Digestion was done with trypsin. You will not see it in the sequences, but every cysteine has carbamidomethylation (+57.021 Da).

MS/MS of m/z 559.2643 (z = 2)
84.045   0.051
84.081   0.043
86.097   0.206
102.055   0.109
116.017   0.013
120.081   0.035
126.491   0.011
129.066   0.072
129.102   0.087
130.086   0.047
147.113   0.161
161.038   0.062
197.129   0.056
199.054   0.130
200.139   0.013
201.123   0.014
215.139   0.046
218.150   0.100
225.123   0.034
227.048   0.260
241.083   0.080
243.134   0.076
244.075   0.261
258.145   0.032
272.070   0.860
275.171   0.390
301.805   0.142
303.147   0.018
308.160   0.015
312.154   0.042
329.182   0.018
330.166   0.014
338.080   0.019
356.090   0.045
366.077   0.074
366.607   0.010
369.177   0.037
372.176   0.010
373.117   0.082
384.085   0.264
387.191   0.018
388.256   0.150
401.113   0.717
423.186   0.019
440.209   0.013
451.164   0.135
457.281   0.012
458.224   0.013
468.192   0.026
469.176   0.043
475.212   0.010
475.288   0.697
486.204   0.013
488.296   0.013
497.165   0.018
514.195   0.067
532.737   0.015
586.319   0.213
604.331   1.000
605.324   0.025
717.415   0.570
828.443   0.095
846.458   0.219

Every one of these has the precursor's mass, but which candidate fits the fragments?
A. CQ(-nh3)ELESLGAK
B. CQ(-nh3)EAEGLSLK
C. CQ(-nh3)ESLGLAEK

It's A: CQ(-nh3)ELESLGAK.

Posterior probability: 0.90
Ion assignments: immonium E-H2O 84.05; immonium K-NH3 84.08; immonium L/I 86.10; immonium E 102.06; internal GA 129.07; y1-H2O+ 129.10; y1-NH3+ 130.09; y1+ 147.11; y2-H2O+ 200.14; y2-NH3+ 201.12; internal EL-CO 215.14; y2+ 218.15; internal EL-H2O 225.12; internal Q(-nh3)E 241.08; internal EL 243.13; a2+ 244.08; y3-NH3+ 258.15; b2+ 272.07; y3+ 275.17; internal LES-H2O 312.15; internal SLGA 329.18; internal LES 330.17; internal ELE 372.18; a3+ 373.12; b3-NH3+ 384.09; y4+ 388.26; b3+ 401.11; y5-H2O+ 457.28; y5+ 475.29; a4+ 486.20; b4-NH3+ 497.17; b4+ 514.20; y6-H2O+ 586.32; y6+ 604.33; y7+ 717.42; y8-H2O+ 828.44; y8+ 846.46